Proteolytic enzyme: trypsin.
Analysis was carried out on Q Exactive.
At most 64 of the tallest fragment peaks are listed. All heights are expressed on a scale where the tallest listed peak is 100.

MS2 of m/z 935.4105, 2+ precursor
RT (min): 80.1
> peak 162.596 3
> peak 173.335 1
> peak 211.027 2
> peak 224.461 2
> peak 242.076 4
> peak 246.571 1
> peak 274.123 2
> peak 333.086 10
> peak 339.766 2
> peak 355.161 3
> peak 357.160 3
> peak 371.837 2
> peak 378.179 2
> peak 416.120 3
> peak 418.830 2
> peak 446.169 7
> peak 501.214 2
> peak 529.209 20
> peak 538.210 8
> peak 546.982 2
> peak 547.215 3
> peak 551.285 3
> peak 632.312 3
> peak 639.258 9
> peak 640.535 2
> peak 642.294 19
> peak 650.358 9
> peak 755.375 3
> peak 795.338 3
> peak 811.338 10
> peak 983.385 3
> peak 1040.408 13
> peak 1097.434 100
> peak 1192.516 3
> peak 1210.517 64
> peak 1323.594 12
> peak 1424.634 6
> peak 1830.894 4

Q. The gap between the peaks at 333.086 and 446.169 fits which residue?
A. A residue mass of 113.084, that of leucine or isoleucine (L/I), matches the observed gap of 113.083.

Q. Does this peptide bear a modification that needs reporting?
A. Yes, specifically deamidation on N1, carbamidomethylation on C3, carbamidomethylation on C15 and carbamidomethylation on C16.

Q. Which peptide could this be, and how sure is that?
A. N(deam)GC(cam)ITIIGGGDTATC(cam)C(cam)AK 99%

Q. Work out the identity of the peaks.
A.
- 274.123: int(C(cam)I)
- 333.086: b3
- 378.179: y3
- 446.169: b4
- 529.209: b5-18
- 538.210: y4
- 547.215: b5
- 639.258: y5
- 642.294: b6-18
- 755.375: b7-18
- 811.338: y7
- 983.385: y9
- 1040.408: y10
- 1097.434: y11
- 1192.516: y12-18
- 1210.517: y12
- 1323.594: y13
- 1424.634: y14

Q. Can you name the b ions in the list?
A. b3, b4 and b5.

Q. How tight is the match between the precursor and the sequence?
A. Computed m/z 935.4106, giving -0.1 ppm error.